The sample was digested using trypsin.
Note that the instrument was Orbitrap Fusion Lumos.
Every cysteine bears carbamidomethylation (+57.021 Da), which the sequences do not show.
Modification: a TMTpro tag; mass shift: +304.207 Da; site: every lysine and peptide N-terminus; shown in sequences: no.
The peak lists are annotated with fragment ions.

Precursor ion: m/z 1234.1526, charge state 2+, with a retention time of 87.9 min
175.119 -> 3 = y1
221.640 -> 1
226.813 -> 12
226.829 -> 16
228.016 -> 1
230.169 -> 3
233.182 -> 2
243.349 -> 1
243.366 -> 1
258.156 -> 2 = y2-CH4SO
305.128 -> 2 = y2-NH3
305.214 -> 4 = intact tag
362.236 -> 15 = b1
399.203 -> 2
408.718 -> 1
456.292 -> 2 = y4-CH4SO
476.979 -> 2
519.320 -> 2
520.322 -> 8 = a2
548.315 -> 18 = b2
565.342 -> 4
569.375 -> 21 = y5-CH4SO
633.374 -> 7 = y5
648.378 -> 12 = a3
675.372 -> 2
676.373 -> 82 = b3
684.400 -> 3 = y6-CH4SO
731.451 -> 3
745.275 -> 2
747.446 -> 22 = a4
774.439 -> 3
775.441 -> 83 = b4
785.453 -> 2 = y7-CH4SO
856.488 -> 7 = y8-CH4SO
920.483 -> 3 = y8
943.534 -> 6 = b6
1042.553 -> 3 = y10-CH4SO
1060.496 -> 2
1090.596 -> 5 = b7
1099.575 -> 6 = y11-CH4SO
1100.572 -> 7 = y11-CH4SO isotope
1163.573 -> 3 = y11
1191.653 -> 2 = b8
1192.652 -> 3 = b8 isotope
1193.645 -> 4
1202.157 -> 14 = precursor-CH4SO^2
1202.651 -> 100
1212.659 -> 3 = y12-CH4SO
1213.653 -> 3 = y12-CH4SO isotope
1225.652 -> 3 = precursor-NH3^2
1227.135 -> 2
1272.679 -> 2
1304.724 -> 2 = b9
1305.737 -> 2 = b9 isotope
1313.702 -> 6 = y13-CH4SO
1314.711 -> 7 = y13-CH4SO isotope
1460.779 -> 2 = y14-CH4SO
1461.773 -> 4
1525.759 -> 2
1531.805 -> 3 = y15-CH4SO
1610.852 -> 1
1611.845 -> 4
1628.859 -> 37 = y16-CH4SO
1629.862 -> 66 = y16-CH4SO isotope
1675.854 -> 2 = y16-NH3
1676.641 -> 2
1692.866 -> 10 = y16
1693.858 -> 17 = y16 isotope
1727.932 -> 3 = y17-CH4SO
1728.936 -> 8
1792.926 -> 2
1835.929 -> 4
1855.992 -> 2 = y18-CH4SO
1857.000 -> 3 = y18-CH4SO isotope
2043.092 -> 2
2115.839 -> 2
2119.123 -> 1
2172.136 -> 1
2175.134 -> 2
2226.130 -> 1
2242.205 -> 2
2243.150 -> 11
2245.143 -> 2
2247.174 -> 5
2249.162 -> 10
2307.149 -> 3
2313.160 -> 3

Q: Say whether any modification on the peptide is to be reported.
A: Yes. Mods: oxidation on M19.

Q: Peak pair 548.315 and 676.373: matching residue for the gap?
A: Delta = 128.058; match: glutamine (Q) (residue mass 128.059).

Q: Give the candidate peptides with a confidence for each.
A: GWQVPAFTLGGEATDIVVM(ox)R, probability 99%

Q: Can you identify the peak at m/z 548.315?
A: The identity of the m/z 548.315 peak is b2: the first 2 residues (GW), charge 1+.

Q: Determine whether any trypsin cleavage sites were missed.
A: No.